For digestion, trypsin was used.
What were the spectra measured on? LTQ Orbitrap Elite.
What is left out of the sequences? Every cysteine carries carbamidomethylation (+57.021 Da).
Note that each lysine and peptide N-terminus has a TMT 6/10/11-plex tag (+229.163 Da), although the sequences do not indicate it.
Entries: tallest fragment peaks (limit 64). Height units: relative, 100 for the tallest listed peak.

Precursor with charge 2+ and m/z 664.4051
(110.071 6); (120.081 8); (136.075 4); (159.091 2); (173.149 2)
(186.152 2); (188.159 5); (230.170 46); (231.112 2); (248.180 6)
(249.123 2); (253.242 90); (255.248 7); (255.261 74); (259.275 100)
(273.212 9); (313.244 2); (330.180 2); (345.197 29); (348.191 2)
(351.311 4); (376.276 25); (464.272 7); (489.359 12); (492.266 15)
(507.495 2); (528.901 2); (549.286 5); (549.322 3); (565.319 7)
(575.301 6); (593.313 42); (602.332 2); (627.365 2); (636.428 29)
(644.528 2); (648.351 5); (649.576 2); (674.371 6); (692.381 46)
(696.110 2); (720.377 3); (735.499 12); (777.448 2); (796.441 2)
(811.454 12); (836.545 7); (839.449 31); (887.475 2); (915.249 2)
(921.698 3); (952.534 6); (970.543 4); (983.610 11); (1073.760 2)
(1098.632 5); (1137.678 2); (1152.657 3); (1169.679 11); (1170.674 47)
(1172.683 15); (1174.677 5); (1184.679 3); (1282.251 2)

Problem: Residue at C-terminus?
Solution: K, that is, lysine.

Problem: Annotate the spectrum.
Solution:
  120.081 immonium F
  230.170 tag ion
  330.180 internal FTV-H2O
  345.197 b1
  348.191 internal FTV
  376.276 y1
  464.272 a2
  489.359 y2
  492.266 b2
  565.319 a3
  575.301 b3-H2O
  593.313 b3
  636.428 y3
  674.371 b4-H2O
  692.381 b4
  735.499 y4
  811.454 a5
  836.545 y5
  839.449 b5
  952.534 b6
  983.610 y6

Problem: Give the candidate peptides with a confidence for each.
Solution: {"DFTVFIK": "99%"}

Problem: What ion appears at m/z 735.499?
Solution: The signal at m/z 735.499 is annotated y4: the last 4 residues (VFIK), charge 1+.

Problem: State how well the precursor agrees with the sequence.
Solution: A theoretical m/z of 664.4049 puts the error at +0.2 ppm.

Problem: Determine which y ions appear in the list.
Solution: y1, y2, y3, y4, y5 and y6.